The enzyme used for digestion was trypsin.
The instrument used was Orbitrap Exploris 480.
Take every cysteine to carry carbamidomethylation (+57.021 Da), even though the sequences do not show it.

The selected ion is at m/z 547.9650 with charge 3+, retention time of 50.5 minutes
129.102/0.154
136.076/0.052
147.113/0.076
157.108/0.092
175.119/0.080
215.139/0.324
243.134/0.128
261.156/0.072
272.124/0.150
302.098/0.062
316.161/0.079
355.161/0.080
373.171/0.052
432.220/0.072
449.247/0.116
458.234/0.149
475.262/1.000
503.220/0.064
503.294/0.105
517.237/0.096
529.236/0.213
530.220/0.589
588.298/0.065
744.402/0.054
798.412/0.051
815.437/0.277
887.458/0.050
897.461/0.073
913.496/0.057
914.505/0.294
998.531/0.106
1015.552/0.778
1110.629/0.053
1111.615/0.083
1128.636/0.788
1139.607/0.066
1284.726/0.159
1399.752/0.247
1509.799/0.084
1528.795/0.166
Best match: IEDGVLTVARPTENK, probability 0.99
Chemical formula: C70H120N20O25; Theoretical neutral mass: 1640.8733 Da; Intensity explained: 59%; Bond coverage: 11 of 14; Precursor neutral mass: 1640.873 Da
Ions assigned: y1-H2O+ 129.102, y1+ 147.113, a2+ 215.139, b2+ 243.134, y2+ 261.156, internal-DGV 272.124, internal-EDG 302.098, y3-NH3+ 373.171, y8-NH3++ 449.247, y5+ 588.298, y6+ 744.402, y7-NH3+ 798.412, y7+ 815.437, y8+ 914.505, y9-NH3+ 998.531, y9+ 1015.552, y10-H2O+ 1110.629, y10-NH3+ 1111.615, y10+ 1128.636, y12+ 1284.726, y13+ 1399.752, y14+ 1528.795